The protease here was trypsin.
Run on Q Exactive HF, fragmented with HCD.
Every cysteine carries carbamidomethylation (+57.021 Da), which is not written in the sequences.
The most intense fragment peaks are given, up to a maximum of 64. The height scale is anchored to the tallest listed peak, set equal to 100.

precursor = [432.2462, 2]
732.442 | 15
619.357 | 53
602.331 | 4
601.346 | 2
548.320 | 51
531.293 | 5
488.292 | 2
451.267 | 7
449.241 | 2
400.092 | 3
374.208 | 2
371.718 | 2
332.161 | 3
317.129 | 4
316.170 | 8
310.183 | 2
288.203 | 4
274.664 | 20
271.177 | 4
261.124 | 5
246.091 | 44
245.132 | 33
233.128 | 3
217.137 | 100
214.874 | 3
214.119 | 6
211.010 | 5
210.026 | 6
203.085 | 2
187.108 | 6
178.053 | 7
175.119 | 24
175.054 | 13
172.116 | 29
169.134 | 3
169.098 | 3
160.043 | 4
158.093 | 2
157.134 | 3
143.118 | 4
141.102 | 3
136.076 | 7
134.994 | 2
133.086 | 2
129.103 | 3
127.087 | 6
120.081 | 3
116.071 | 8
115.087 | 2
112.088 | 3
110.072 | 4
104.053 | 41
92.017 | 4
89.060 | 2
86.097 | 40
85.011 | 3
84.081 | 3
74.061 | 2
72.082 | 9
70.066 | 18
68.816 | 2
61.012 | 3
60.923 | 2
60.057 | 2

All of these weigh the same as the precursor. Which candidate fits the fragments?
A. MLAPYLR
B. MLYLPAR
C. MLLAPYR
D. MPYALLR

Candidate A: MLAPYLR. b and y ions matched: 10 for A, 5 for B, 5 for C and 3 for D.

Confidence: 99%
Labelled peaks: [(217.14, "a2"), (619.36, "y5"), (548.32, "y4"), (104.05, "M immonium"), (86.10, "L/I immonium"), (245.13, "b2"), (175.12, "y1"), (274.66, "y4++"), (70.07, "P immonium"), (732.44, "y6"), (316.17, "b3"), (136.08, "Y immonium"), (451.27, "y3"), (261.12, "internal-PY"), (531.29, "y4-NH3"), (271.18, "y2-NH3"), (602.33, "y5-NH3"), (288.20, "y2"), (169.10, "internal-AP"), (233.13, "internal-PY-CO"), (141.10, "internal-AP-CO"), (112.09, "R-NH3 immonium"), (332.16, "internal-APY"), (158.09, "y1-NH3"), (374.21, "internal-PYL"), (310.18, "y5++")]